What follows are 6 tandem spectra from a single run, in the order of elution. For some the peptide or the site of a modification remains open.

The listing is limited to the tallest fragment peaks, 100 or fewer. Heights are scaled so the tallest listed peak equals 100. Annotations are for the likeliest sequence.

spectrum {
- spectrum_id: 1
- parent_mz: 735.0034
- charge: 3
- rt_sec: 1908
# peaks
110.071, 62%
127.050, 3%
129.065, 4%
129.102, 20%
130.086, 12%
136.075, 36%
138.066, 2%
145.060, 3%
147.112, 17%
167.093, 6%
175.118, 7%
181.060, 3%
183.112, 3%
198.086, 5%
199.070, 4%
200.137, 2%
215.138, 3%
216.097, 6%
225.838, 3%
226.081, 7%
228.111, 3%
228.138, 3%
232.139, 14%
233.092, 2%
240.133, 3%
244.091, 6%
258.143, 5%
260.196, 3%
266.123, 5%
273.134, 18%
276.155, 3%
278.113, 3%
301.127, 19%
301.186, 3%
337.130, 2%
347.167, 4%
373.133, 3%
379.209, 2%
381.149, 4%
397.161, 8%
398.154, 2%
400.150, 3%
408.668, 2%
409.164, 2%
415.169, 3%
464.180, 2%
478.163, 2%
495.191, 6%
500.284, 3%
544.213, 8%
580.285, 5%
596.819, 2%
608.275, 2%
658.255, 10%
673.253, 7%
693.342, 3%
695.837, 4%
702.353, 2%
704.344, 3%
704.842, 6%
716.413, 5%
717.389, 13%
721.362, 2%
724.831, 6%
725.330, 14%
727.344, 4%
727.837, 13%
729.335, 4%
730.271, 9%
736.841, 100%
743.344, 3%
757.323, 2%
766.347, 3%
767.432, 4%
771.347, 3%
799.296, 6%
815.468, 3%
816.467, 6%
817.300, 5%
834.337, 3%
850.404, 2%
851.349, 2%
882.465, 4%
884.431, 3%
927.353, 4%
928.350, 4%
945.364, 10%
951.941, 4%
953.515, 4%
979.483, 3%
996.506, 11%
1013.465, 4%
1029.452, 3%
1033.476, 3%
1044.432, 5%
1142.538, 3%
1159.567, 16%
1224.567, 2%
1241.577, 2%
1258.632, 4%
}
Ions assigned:
y1: 147.11
y2: 276.16
y6: 767.43
y7: 882.47
y8: 996.51
y9: 1159.57
y9++: 580.29
y10: 1258.63
y16++: 951.94
y17++: 1033.48
b2: 301.13
b3: 415.17
b4: 544.21
b5: 673.25
b5++: 337.13
b6: 730.27
b7: 817.30
b7++: 409.16
b8: 945.36
b9: 1044.43
b14++: 851.35
y1-H2O: 129.10
y1-NH3: 130.09
y2-H2O: 258.14
y8-NH3: 979.48
y9-NH3: 1142.54
b3-H2O: 397.16
b7-H2O: 799.30
b7-H2O++: 400.15
b8-H2O: 927.35
b8-NH3: 928.35
b8-H2O++: 464.18
a2: 273.13
precursor-NH3+++: 729.34
internal-GS-H2O: 127.05
internal-GS: 145.06
internal-SQ-H2O: 198.09
internal-SQ: 216.10
internal-NE-H2O: 226.08
internal-NE: 244.09
internal-AH[Carbamidomethyl]: 266.12
internal-YN: 278.11
internal-NEE: 373.13
internal-AH[Carbamidomethyl]I: 379.21
internal-DAH[Carbamidomethyl]: 381.15
internal-NDAH[Carbamidomethyl]: 495.19
imm(H): 110.07
imm(Y): 136.08
Best match: HYNEEGSQVYNDAH[Carbamidomethyl]ILEK
Confidence: more likely than not
Precursor neutral mass: 2201.988 Da

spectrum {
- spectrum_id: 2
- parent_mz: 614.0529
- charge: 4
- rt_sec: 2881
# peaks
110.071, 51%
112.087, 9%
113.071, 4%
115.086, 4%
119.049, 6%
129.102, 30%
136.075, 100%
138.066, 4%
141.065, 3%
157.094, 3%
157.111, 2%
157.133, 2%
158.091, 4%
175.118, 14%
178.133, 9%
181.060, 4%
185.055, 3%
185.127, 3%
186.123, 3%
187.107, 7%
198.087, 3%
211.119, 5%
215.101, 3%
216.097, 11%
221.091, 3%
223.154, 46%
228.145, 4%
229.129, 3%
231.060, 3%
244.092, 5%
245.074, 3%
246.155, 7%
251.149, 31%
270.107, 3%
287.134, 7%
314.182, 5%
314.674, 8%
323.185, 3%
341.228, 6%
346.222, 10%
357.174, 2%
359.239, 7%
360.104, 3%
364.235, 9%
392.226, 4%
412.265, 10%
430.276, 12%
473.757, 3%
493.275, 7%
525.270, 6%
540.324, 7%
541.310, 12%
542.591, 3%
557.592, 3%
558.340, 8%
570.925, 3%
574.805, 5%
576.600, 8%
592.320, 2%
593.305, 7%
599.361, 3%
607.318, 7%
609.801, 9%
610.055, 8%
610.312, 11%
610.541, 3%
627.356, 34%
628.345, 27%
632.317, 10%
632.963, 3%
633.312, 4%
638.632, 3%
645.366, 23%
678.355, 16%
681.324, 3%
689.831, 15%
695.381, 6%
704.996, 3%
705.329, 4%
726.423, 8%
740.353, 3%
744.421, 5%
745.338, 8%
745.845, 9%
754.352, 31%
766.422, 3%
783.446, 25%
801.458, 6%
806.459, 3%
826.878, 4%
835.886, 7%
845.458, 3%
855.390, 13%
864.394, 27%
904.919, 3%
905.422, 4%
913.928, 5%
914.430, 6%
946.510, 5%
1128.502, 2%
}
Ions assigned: no ion series assigned
Best match: no reliable match
Precursor neutral mass: 2452.182 Da

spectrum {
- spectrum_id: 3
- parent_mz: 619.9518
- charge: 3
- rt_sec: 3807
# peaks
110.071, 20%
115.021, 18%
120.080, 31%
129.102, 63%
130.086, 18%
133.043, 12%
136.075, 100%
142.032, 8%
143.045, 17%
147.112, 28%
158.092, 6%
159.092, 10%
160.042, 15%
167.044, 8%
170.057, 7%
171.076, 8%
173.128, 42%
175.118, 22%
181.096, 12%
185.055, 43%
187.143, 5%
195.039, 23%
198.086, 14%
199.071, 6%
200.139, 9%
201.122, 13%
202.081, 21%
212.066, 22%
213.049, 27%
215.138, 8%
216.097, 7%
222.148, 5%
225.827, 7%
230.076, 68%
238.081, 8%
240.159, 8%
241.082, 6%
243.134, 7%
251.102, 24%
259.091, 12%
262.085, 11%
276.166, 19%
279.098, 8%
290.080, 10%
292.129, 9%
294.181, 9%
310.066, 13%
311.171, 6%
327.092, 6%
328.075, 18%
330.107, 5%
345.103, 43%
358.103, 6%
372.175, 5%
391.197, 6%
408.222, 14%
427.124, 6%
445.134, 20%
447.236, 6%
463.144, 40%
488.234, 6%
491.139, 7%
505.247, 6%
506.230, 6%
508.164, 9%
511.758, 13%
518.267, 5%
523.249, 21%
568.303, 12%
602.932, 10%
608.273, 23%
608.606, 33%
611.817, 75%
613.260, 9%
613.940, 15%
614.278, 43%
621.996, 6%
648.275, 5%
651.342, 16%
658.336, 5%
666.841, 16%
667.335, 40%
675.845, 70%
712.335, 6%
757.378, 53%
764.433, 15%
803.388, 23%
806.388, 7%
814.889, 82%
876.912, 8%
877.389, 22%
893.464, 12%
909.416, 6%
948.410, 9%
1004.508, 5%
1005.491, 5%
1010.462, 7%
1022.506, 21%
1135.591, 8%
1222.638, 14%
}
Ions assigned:
y1: 147.11
y2: 294.18
y3: 408.22
y4: 523.25
y5: 651.34
y6: 764.43
y7: 893.46
y7++: 447.24
y8: 1022.51
y8++: 511.76
y9: 1135.59
y9++: 568.30
y10: 1222.64
y10++: 611.82
y11++: 675.85
y12++: 757.38
y13++: 814.89
b2: 230.08
b3: 345.10
b4: 508.16
y1-H2O: 129.10
y1-NH3: 130.09
y3-NH3: 391.20
y8-H2O: 1004.51
y8-NH3: 1005.49
y11-H2O++: 666.84
y11-NH3++: 667.34
b2-H2O: 212.07
b2-NH3: 213.05
b3-H2O: 327.09
b3-NH3: 328.08
b4-NH3: 491.14
a2: 202.08
precursor-NH3+++: 614.28
internal-SI-CO: 173.13
internal-QS-H2O: 198.09
internal-SI: 201.12
internal-IE-CO: 215.14
internal-QS: 216.10
internal-EE-H2O: 241.08
internal-IE: 243.13
internal-DY-CO: 251.10
internal-EE: 259.09
internal-DY: 279.10
internal-YQ: 292.13
internal-IEE: 372.18
imm(F): 120.08
imm(Y): 136.08
Best match: N[Deamidated]NDYQSIEELKDNFK
Confidence: about even
Next best: NN[Deamidated]DYQSIEELKDNFK [about even]
Too few site-determining ions to place the modification firmly.
Species: Homo sapiens; Precursor neutral mass: 1856.834 Da

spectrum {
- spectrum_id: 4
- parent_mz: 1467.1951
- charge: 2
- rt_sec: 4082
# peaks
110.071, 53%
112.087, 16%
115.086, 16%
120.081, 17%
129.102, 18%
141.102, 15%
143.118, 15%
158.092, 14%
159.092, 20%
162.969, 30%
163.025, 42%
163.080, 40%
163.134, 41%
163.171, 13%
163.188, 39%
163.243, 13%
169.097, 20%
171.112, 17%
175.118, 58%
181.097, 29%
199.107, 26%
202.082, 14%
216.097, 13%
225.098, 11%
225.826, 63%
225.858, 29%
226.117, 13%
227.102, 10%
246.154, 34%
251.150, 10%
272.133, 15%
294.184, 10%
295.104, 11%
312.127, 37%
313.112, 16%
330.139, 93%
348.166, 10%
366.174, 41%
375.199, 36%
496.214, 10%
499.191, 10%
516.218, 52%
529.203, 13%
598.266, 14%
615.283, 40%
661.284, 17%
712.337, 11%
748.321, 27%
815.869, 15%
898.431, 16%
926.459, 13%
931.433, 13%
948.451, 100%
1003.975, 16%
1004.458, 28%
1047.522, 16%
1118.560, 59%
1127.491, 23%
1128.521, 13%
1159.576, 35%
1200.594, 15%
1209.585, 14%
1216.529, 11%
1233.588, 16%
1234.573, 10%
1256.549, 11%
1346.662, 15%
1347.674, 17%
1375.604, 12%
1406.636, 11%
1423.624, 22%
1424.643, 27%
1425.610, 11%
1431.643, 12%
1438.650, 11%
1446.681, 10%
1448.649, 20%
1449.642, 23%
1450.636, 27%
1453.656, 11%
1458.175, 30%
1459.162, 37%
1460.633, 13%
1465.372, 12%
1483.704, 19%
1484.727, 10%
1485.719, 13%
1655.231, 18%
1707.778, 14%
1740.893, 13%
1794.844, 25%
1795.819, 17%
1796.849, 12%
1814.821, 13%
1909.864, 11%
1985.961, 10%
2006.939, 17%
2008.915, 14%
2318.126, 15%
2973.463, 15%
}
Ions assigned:
y1: 175.12
y8: 948.45
y9: 1047.52
y10: 1118.56
y11: 1233.59
y12: 1346.66
y13: 1483.70
y16: 1794.84
y17: 1909.86
y18: 2006.94
y18++: 1003.98
y21: 2318.13
y21++: 1159.58
b2: 202.08
b3: 330.14
b4: 516.22
b5: 615.28
b6: 712.34
b8: 926.46
b16: 1814.82
y1-NH3: 158.09
y2-NH3: 272.13
y8-NH3: 931.43
y22-NH3++: 1200.59
b3-H2O: 312.13
b3-NH3: 313.11
b4-NH3: 499.19
b5-NH3: 598.27
b13-H2O: 1431.64
b16-H2O: 1796.85
precursor-NH3++: 1458.18
internal-AV-CO: 143.12
internal-AV: 171.11
internal-PT-H2O: 181.10
internal-PT: 199.11
internal-SQ: 216.10
internal-SH: 225.10
internal-HL: 251.15
internal-HLD: 366.17
imm(H): 110.07
imm(R-NH3): 112.09
imm(W): 159.09
y12 iso1: 1347.67
Best match: NSQWVPTLPN[Deamidated]SSHHLDAVPC[Carbamidomethyl]STTINR picked at isotope +1
Confidence: highly likely
Formula: C125H194N38O42S; Species: Homo sapiens; Precursor neutral mass: 2932.376 Da (M+1 peak)

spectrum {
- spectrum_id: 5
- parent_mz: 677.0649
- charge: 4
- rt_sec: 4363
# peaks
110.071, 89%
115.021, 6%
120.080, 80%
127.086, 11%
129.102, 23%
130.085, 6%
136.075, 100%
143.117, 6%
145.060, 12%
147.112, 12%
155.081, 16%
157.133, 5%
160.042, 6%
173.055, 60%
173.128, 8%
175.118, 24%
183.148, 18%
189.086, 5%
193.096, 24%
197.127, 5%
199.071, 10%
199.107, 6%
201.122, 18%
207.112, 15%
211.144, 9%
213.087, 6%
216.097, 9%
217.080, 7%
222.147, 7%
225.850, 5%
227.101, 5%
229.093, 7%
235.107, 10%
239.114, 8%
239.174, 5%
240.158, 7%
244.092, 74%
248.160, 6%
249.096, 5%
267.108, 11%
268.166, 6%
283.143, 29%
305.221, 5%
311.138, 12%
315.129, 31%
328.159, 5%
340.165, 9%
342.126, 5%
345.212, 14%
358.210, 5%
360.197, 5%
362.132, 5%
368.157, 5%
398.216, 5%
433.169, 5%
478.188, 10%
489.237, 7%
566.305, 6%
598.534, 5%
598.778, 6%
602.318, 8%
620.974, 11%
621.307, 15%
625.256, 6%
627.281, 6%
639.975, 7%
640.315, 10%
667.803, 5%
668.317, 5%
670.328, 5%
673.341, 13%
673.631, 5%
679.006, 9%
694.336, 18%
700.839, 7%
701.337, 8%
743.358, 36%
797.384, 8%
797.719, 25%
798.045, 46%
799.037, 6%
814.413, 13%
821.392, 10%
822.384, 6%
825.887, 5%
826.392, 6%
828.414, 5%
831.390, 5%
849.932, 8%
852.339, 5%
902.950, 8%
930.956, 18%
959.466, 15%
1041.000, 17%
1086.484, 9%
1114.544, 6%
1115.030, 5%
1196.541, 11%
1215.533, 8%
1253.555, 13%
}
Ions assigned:
y1: 147.11
y2: 248.16
y3: 345.21
y6: 797.38
y10: 1253.56
y10++: 627.28
y13++: 825.89
y15++: 930.96
y15+++: 620.97
y16++: 959.47
y16+++: 639.98
y17++: 1041.00
y17+++: 694.34
y18++: 1114.54
y18+++: 743.36
y19+++: 797.72
y20+++: 821.39
b2: 173.06
b3: 244.09
b4: 315.13
b5: 478.19
b6: 625.26
y1-H2O: 129.10
y1-NH3: 130.09
a2: 145.06
a3: 216.10
internal-GP-CO: 127.09
internal-GP: 155.08
internal-PI-CO: 183.15
internal-PT: 199.11
internal-AY-CO: 207.11
internal-PI: 211.14
internal-PE: 227.10
internal-AY: 235.11
internal-GPI: 268.17
internal-YF-CO: 283.14
internal-YF: 311.14
internal-PIF: 358.21
internal-FYG: 368.16
internal-FIH: 398.22
imm(H): 110.07
imm(F): 120.08
imm(Y): 136.08
y15+++ iso1: 621.31
y16+++ iso1: 640.32
y13++ iso1: 826.39
Best match: DGAAYFYGPIFIHPEETEH[Carbamidomethyl]EPTK
Confidence: about even
Next best: DGAAYFYGPIFIHPEETE[Carbamidomethyl]HEPTK [less likely]; DGAAYFYGPIFIHPEETEHE[Carbamidomethyl]PTK [less likely]
Too few site-determining ions to place the modification firmly.
Precursor neutral mass: 2704.230 Da

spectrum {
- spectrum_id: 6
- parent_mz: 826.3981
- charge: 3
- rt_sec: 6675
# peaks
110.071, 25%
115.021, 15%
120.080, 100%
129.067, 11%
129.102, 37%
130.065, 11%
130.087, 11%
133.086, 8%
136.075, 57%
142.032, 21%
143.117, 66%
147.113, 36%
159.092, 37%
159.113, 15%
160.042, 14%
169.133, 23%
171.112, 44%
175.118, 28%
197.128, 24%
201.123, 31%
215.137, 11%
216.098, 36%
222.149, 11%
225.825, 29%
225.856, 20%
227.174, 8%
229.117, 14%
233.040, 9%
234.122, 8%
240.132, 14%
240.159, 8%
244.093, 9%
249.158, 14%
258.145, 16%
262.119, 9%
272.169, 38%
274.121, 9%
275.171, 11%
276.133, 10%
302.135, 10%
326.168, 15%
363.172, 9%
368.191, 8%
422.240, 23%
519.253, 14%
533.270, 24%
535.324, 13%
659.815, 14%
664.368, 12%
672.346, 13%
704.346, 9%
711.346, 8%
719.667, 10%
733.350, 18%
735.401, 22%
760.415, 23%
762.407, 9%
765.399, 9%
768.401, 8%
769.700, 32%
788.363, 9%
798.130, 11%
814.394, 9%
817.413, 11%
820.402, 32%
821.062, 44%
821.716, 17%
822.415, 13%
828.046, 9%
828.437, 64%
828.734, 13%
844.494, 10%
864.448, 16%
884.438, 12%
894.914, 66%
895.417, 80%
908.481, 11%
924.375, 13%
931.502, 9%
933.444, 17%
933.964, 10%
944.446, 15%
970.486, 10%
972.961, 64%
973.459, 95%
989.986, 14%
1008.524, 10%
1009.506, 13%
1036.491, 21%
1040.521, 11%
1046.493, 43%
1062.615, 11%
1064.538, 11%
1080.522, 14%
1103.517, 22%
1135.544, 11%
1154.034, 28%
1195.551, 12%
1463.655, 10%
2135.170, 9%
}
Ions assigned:
y1: 147.11
y2: 275.17
y3: 422.24
y4: 535.32
y5: 664.37
y6: 735.40
y7: 864.45
y9: 1080.52
y10: 1195.55
y15++: 894.91
y16++: 944.45
y17++: 972.96
y18++: 1046.49
y19++: 1103.52
y20++: 1154.03
y20+++: 769.70
b2: 171.11
b5: 533.27
b10: 1036.49
y1-H2O: 129.10
y1-NH3: 130.09
y2-NH3: 258.15
b4-H2O: 368.19
b7-NH3: 672.35
b8-H2O: 768.40
a2: 143.12
precursor-H2O+++: 820.40
imm(F): 120.08
y15++ iso1: 895.42
y17++ iso1: 973.46
Best match: AVTNFGVPVEVFDSEEAEIFQK with a sodium ion in place of a proton (+21.982 Da) (unlocalised)
Confidence: highly likely
Species: Homo sapiens; Precursor neutral mass: 2476.172 Da

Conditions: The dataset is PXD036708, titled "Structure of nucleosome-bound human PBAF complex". The sample is from Homo sapiens. Sample conditions: strain: Expi293F; material: purified recombinant PBAF complex bound to acetylated nucleosome; treatment: DSS cross-linking with ADP-BeF3. The sample was digested using trypsin. The measurements used Q Exactive as the mass spectrometer and HCD for fragmentation.